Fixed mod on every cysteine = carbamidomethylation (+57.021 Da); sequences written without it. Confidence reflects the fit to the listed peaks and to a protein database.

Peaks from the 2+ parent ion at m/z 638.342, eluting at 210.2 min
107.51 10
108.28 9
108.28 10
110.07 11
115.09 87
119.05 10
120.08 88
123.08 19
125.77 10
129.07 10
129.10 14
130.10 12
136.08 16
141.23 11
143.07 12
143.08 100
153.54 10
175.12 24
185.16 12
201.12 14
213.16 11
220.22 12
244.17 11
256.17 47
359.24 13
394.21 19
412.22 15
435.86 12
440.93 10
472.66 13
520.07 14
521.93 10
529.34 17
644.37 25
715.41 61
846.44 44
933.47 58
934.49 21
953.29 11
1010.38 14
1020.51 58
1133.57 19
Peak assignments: 175.12: y1, 359.24: y3, 529.34: y5, 644.37: y6, 715.41: y7, 846.44: y8, 933.47: y9, 1020.51: y10, 143.08: b1, 256.17: b2, 412.22: b4-H2O, 115.09: a1, 201.12: internal LS
Suggested sequence: (+43.01)-VLSSMADAVLAR (high)
Calculated mass: 1274.6653 Da
Source protein: Ornithine transcarbamylase, mitochondrial (OTC, P00480)
Position in protein: 130-141
Residues whose order the peaks leave open: A8-V9, L10-A11

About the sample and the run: Taxon: Homo sapiens. Recorded for this sample: method: Q Exactive, LC-MS/MS. Enzymatic digestion was performed using trypsin. For these spectra the fragmentation method was HCD.